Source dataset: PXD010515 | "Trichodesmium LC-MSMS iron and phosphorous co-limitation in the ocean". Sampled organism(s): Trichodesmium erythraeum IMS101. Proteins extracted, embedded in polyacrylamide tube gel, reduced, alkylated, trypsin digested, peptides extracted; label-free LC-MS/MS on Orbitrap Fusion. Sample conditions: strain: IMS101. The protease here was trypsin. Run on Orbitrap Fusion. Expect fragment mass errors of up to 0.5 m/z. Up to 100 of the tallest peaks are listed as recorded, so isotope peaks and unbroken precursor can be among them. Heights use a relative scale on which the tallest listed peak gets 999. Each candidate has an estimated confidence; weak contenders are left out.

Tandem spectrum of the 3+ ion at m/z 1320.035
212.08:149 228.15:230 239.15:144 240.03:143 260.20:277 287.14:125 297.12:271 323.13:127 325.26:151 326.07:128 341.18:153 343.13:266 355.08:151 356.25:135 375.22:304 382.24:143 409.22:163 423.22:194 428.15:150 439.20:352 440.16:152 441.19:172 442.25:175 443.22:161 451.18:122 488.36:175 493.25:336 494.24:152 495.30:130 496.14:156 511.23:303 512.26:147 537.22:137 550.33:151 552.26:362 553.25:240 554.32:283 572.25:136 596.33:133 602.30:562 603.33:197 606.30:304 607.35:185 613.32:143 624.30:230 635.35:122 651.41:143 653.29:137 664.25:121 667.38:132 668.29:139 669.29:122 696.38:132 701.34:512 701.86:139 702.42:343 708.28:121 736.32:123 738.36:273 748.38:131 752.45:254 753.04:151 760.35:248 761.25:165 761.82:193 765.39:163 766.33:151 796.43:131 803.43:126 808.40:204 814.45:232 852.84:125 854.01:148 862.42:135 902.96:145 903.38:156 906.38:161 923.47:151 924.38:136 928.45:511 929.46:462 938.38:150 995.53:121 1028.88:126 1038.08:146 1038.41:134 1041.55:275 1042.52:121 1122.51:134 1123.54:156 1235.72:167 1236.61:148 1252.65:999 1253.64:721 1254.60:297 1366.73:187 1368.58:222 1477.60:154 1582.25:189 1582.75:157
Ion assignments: 260.20 [y_2 +IK], 375.22 [y_3 +D], 488.36 [y_4 +L], 602.30 [y_5 +N], 701.34 [y_6 +V], 814.45 [y_7 +I], 928.45 [y_8 +N], 1041.55 [y_9 +I], 1252.65 [y_11 +PN], 1366.73 [y_12 +N], 796.43 [y_7-H2O], 511.23 [b_5-NH3], 624.30 [b_6-NH3], 613.32 [a_6], 603.33 [y_5 M+1], 1042.52 [y_9 M+1], 1253.64 [y_11 M+1]
Potential peptides:
* QQGLTLLTESHNNTLATASQILEQNPNINIVNLDIK	90%
Modified residues: none; Chemical formula: C170H285N49O59; Calculated mass: 3957.0807 Da; Share of listed intensity explained: 29%; Bonds covered: 10 of 35; From protein: Lipolytic enzyme, G-D-S-L (Tery_3229, Q10ZH8); Protein's organism: Trichodesmium erythraeum; Neutral mass: 3957.083 Da; Residues whose order the peaks leave open: Q1-Q24, P26-N27, I35-K36